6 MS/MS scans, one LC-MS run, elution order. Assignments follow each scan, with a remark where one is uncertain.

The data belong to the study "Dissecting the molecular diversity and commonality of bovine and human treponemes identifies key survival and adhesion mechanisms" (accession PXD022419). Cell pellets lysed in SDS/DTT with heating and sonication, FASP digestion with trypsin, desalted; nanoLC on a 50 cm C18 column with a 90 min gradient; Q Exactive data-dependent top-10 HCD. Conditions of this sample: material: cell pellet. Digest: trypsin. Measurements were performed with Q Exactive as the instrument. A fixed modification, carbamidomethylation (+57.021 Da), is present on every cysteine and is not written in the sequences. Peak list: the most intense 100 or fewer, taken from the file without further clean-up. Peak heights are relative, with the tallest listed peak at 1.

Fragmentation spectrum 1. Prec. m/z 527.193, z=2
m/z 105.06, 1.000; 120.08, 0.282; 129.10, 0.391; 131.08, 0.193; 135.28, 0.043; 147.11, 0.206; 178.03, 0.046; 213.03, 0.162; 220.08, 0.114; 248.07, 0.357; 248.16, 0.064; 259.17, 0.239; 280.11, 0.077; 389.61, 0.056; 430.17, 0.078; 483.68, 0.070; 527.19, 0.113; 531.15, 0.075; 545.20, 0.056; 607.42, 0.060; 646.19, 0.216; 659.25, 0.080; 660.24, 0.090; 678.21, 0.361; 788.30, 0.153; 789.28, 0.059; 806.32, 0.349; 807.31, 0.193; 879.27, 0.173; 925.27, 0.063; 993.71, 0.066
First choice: SCFNDCTK with a sodium ion in place of a proton (+21.982 Da); the site is not settled (90%)
Fragment annotation: 129.10 y1-H2O, 248.07 b2, 806.32 y6, 120.08 Imm-F, 646.19 b5, 147.11 y1, 788.30 y6-H2O, 220.08 a2, 527.19 prec++, 659.25 y5, 483.68 y7++, 248.16 y2, 789.28 y6-NH3, 545.20 y4

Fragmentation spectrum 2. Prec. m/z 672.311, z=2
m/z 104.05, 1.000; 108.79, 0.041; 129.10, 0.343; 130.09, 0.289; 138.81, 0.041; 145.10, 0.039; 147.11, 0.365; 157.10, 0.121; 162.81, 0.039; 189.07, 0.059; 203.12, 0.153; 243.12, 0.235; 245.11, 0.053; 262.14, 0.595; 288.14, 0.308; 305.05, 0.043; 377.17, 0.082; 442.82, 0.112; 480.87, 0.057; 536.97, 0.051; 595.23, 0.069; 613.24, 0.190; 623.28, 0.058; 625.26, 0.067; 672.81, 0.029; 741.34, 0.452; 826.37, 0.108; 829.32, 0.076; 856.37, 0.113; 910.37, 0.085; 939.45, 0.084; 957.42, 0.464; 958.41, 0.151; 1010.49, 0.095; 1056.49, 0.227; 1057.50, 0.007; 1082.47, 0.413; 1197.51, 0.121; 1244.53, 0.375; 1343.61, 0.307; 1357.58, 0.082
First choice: VGMVTDAGTIDDK with a sodium ion in place of a proton (+21.982 Da); the site is not settled (90%)
Fragment annotation: 104.05 Imm-M, 262.14 y2, 957.42 y9, 1082.47 b11, 147.11 y1, 129.10 a2, 288.14 b3, 1343.61 prec, 130.09 y1-NH3, 1056.49 y10, 1197.51 b12, 157.10 b2, 856.37 y8, 377.17 y3, 625.26 b6, 189.07 internal GM, 245.11 y2-NH3, 1057.50 y10 M+1

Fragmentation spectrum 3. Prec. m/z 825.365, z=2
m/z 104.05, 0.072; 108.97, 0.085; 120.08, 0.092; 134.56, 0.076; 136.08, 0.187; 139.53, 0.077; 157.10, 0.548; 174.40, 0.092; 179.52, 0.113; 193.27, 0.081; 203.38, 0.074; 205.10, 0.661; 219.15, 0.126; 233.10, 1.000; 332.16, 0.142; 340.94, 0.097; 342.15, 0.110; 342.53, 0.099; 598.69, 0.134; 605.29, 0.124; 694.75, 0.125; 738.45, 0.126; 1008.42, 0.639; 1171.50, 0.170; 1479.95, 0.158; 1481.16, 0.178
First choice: TMVFYPNESSESMK (90%)
Termini: one end was not made by the enzyme; Residues whose order the peaks leave open: T1-M2, P6-K14
Fragment annotation: 233.10 b2, 205.10 a2, 1008.42 y9, 136.08 Imm-Y, 1171.50 y10, 332.16 b3, 120.08 Imm-F, 104.05 Imm-M

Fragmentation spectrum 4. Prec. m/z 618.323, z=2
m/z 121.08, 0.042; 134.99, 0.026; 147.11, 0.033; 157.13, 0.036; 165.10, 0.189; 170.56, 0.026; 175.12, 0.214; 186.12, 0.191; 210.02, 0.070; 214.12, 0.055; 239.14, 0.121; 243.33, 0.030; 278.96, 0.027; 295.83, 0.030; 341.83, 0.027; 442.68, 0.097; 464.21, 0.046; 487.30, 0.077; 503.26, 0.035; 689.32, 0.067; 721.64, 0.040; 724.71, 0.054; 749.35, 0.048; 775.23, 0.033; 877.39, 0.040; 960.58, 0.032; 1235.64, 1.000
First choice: NVIDGIDGAAIR with a sodium ion in place of a proton (+21.982 Da) (unlocalised) (40%); another sequence or form (60%)
Fragment annotation: 1235.64 prec, 175.12 y1, 186.12 a2, 487.30 y5, 214.12 b2, 749.35 b7, 464.21 b4, 877.39 b9, 503.26 y10-NH3++

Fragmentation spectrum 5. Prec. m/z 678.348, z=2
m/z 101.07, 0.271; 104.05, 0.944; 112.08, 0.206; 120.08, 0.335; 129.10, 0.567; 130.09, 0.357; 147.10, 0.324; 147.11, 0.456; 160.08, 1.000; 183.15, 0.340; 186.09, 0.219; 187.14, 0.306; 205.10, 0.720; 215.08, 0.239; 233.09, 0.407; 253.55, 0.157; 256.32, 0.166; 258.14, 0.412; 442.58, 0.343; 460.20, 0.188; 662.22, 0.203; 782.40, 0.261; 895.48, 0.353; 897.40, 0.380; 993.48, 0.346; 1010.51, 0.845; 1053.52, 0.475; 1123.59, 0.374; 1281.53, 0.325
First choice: MTLDLTAELAQK, carrying a sodium ion in place of a proton (+21.982 Da) at an undetermined site (90%)
Fragment annotation: 104.05 Imm-M, 1010.51 y9, 205.10 a2, 129.10 y1-H2O, 147.11 y1, 258.14 y2-NH3, 233.09 b2, 897.40 b8, 1123.59 y10, 130.09 y1-NH3, 895.48 y8, 993.48 y9-NH3, 101.07 Imm-Q, 782.40 y7, 215.08 b2-H2O

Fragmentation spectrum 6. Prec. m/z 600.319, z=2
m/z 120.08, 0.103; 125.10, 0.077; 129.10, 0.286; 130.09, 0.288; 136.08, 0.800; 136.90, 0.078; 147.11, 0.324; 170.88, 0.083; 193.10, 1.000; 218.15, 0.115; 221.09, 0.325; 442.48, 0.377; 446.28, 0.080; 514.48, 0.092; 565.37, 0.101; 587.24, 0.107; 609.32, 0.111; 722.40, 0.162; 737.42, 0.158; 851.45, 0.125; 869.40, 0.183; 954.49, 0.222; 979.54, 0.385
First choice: GYELGDVLLAK + a sodium ion in place of a proton (+21.982 Da) (site open) (90%)
Fragment annotation: 193.10 a2, 136.08 Imm-Y, 979.54 y9, 221.09 b2, 147.11 y1, 130.09 y1-NH3, 129.10 y1-H2O, 869.40 b8, 737.42 y7, 218.15 y2